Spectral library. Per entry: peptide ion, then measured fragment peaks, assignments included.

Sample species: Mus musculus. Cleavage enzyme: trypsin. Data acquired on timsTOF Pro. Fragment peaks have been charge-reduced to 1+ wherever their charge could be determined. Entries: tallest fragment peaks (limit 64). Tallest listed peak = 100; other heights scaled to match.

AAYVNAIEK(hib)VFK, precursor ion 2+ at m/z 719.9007
261.1219	4	?
264.1425	3	?
276.1692	2	y(2)-H2O
277.1752	2	?
285.1524	2	?
294.1761	6	?
306.1451	27	b(3)
311.9290	2	?
377.1786	5	?
377.2218	9	?
385.2057	2	?
387.2250	4	?
398.2405	2	int. VNAI
405.2137	17	b(4)
410.1958	6	?
420.2220	3	?
445.2094	4	?
445.2493	4	?
457.2623	3	int. IEK(hib)
462.2797	3	?
519.2533	6	b(5)
562.3000	6	a(6)
563.2630	3	?
572.2638	2	?
573.2679	5	b(6)-NH3
576.2703	4	?
590.2942	20	b(6)
594.3065	3	?
607.3544	4	?
607.3725	8	?
632.3491	7	?
640.3411	3	?
642.3467	9	?
653.8527	3	?
667.8613	3	?
684.3853	3	y(11)²⁺
684.8742	4	?
698.4120	5	?
736.4251	42	y(5)
738.4396	3	?
784.4502	2	?
789.5400	4	?
811.1188	3	?
849.5079	64	y(6)
860.5095	3	?
911.7805	4	?
920.5451	49	y(7)
963.7336	3	?
964.1514	4	?
975.5062	3	?
984.7054	3	?
1017.5704	4	y(8)-NH3
1018.5621	5	a(9)
1028.5621	4	?
1034.5876	100	y(8)
1045.5370	2	?
1046.5616	3	b(9)
1049.6010	2	?
1085.6970	2	?
1133.6580	37	y(9)
1144.6327	13	?
1296.7133	15	y(10)
1421.7762	12	?
1438.7896	64	precursor
Posterior probability: 90%

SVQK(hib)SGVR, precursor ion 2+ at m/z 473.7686
315.1667	2	b(3)
331.2007	2	?
371.7120	5	y(6)-H2O²⁺
372.2077	7	y(6)-NH3²⁺
418.2406	23	y(4)
421.2442	2	y(7)-H2O²⁺
421.7778	1	?
457.2418	1	?
457.7378	2	?
464.2066	2	?
464.7680	2	precursor-H2O²⁺
465.1808	1	?
465.2567	6	precursor-NH3²⁺
529.2947	7	b(4)
557.3529	1	?
614.3579	1	y(5)-H2O
616.3317	2	b(5)
632.3727	32	y(5)
733.4211	4	?
742.4241	1	y(6)-H2O
743.4035	11	y(6)-NH3
747.3968	4	?
760.4299	100	y(6)
772.4141	2	b(7)
946.5283	54	precursor
Posterior probability: 90%

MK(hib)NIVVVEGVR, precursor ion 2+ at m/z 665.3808
318.1842	1	a(2)
329.1517	1	b(2)-NH3
346.1789	7	b(2)
432.2433	1	?
442.2619	1	int. K(hib)NI
460.2220	10	b(3)
460.2464	3	y(4)
542.3402	1	?
545.3133	3	a(4)
559.3206	8	y(5)
573.3055	11	b(4)
582.3178	1	?
654.4251	2	?
657.3265	1	?
657.8661	3	?
658.3860	20	y(6)
667.3708	46	?
672.3743	6	b(5)
675.3294	1	?
680.3255	1	?
757.4573	23	y(7)
771.4468	2	b(6)
772.4409	1	?
793.4050	2	?
870.5397	6	y(8)
871.5220	3	?
902.4908	2	?
967.5643	1	y(9)-NH3
984.5837	28	y(9)
1015.5843	2	?
1022.5399	1	?
1100.6302	1	?
1130.6062	2	?
1198.7137	4	y(10)
1210.6799	1	?
1311.7301	10	?
1329.7545	100	precursor
1332.6506	4	?
Posterior probability: 90%